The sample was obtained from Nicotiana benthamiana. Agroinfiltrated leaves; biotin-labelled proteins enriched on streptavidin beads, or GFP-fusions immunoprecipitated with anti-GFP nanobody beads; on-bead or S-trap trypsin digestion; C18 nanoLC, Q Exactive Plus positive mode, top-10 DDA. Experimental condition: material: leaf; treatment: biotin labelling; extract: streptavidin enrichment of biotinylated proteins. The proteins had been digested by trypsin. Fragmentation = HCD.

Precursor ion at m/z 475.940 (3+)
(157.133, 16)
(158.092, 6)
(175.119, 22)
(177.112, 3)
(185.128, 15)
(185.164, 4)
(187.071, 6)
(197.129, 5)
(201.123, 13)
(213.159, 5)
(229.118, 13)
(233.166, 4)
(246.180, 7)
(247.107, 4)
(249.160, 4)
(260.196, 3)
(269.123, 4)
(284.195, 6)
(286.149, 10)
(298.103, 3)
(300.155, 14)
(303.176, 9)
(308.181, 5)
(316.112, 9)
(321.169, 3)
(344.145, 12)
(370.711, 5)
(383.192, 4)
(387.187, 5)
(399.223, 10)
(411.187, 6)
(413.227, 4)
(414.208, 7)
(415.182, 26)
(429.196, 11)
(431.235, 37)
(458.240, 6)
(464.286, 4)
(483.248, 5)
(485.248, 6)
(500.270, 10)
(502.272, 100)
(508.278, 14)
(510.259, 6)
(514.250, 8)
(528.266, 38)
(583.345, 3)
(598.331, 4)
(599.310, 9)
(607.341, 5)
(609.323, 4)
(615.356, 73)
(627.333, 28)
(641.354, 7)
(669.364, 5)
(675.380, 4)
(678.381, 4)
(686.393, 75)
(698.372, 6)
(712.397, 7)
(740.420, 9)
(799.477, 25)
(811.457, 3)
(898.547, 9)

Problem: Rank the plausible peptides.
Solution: VEDAIVLALAQQR [very strong, 99%]

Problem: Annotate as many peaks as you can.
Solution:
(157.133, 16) int(AI-CO)
(158.092, 6) y1-NH3
(175.119, 22) y1
(177.112, 3) ?
(185.128, 15) int(AI)
(185.164, 4) int(IV-CO)
(187.071, 6) int(DA)
(197.129, 5) ?
(201.123, 13) a2
(213.159, 5) int(IV)
(229.118, 13) b2
(233.166, 4) ?
(246.180, 7) ?
(247.107, 4) ?
(249.160, 4) ?
(260.196, 3) ?
(269.123, 4) ?
(284.195, 6) int(AIV)
(286.149, 10) y2-NH3
(298.103, 3) int(EDA-H2O)
(300.155, 14) int(DAI)
(303.176, 9) y2
(308.181, 5) y5²⁺
(316.112, 9) int(EDA)
(321.169, 3) ?
(344.145, 12) b3
(370.711, 5) ?
(383.192, 4) ?
(387.187, 5) a4
(399.223, 10) int(DAIV)
(411.187, 6) ?
(413.227, 4) y3-H2O
(414.208, 7) y3-NH3
(415.182, 26) b4
(429.196, 11) int(EDAI)
(431.235, 37) y3
(458.240, 6) ?
(464.286, 4) ?
(483.248, 5) ?
(485.248, 6) y4-NH3
(500.270, 10) a5
(502.272, 100) y4
(508.278, 14) ?
(510.259, 6) b5-H2O
(514.250, 8) ?
(528.266, 38) b5
(583.345, 3) ?
(598.331, 4) y5-NH3
(599.310, 9) ?
(607.341, 5) ?
(609.323, 4) b6-H2O
(615.356, 73) y5
(627.333, 28) b6
(641.354, 7) ?
(669.364, 5) y6-NH3
(675.380, 4) ?
(678.381, 4) ?
(686.393, 75) y6
(698.372, 6) ?
(712.397, 7) ?
(740.420, 9) b7
(799.477, 25) y7
(811.457, 3) b8
(898.547, 9) y8